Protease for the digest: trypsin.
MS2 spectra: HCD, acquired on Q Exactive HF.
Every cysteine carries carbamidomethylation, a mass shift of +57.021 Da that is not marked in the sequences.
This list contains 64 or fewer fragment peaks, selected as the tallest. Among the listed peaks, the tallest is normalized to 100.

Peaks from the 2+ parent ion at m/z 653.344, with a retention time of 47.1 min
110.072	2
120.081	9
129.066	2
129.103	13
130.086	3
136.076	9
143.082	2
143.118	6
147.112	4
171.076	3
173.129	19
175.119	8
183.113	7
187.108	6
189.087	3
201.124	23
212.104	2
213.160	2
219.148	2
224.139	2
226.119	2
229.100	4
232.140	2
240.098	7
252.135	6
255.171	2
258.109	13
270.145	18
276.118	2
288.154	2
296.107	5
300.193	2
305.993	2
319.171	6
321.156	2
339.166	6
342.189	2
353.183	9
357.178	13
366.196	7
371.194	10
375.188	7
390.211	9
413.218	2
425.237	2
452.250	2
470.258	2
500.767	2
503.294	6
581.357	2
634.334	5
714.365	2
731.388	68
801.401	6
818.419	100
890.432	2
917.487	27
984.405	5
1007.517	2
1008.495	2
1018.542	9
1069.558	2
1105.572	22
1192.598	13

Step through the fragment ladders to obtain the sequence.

Neutral precursor mass: 1304.673 Da, from m/z 653.344 at charge 2+.

The y series goes from the C-terminus, and its starting value is water plus a proton (19.018):
y1 175.119: +156.101 = R
y2 232.140: +57.021 = G
y3 319.171: +87.031 = S
y4 390.211: +71.040 = A
y5 503.294: +113.083 = L/I
y6 634.334: +131.040 = M
y7 731.388: +97.054 = P
y8 818.419: +87.031 = S
y9 917.487: +99.068 = V
y10 1018.542: +101.055 = T
y11 1105.572: +87.030 = S
y12 1192.598: +87.026 = S
Remaining mass between the last y ion and MH+: 113.08 = L/I

Series: b; read from: N-terminus; start: a proton (1.007):
b2 201.124: +200.117 = possibly L/I + S, or T + V
b3 288.154: +87.030 = S

Peptide: ISSTVSPMIASGR | calculated mass: 1304.676 Da. The mass differences alone cannot distinguish L from I.

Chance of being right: 99%
Annotated peaks: 818.419 = y8 | 731.388 = y7 | 917.487 = y9 | 201.124 = b2 | 1105.572 = y11 | 173.129 = a2 | 270.145 = b3-H2O | 1192.598 = y12 | 258.109 = int SST-H2O | 371.194 = b4-H2O | 1018.542 = y10 | 390.211 = y4 | 175.119 = y1 | 183.113 = b2-H2O | 375.188 = int SSTV | 366.196 = y7^2+ | 503.294 = y5 | 187.108 = int VS | 319.171 = y3 | 634.334 = y6 | 229.100 = int PM | 189.087 = int ST | 171.076 = int ST-H2O | 288.154 = b3 | 276.118 = int SST | 470.258 = b5-H2O | 500.767 = y10-H2O^2+ | 232.140 = y2 | 714.365 = y7-NH3